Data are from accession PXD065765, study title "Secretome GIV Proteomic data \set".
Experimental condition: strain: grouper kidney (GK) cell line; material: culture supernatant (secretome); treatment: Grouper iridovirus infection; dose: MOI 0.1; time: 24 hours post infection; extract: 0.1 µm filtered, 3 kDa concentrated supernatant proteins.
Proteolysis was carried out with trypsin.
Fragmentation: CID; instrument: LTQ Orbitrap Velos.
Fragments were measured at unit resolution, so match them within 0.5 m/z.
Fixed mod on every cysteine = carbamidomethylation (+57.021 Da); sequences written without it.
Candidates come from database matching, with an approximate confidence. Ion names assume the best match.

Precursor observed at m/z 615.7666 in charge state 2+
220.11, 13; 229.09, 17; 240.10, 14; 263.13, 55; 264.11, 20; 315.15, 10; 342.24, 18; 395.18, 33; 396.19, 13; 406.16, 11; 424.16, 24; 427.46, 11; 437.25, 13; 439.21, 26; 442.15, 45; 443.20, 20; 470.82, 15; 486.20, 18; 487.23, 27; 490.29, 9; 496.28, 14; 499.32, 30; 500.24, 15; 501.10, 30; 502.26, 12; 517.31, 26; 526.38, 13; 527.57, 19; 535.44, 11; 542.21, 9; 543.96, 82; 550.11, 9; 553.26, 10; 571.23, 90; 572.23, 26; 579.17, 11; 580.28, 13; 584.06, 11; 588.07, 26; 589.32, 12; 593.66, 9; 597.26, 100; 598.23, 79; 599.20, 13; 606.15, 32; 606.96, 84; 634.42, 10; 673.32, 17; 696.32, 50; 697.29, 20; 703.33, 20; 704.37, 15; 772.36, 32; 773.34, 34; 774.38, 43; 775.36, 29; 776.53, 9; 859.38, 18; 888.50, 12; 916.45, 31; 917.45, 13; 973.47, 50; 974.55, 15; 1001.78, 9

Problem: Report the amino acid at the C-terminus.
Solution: R, that is, arginine.

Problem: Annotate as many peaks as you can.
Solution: 437.25 y3 +M[Oxidation]DR; 597.26 y4 +C; 696.32 y5 +V; 859.38 y6 +Y; 916.45 y7 +G; 973.47 y8 +G; 487.23 y8++; 543.96 y9++ +I; 315.15 b4; 535.44 b6 +GY; 634.42 b7 +V; 580.28 y4-NH3; 240.10 b3-H2O; 517.31 b6-H2O; 606.96 precursor-H2O++; 697.29 y5 13C; 917.45 y7 13C; 974.55 y8 13C

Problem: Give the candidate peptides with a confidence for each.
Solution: GSIGGYVCM[Oxidation]DR, confident, 99%

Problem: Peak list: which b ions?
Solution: b4, b6 and b7.

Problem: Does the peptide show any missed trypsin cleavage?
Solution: No missed sites.

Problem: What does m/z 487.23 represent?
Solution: Ion: y8++. m/z: 487.23. Corresponds to the last 8 residues (GGYVCMDR), charge 2+.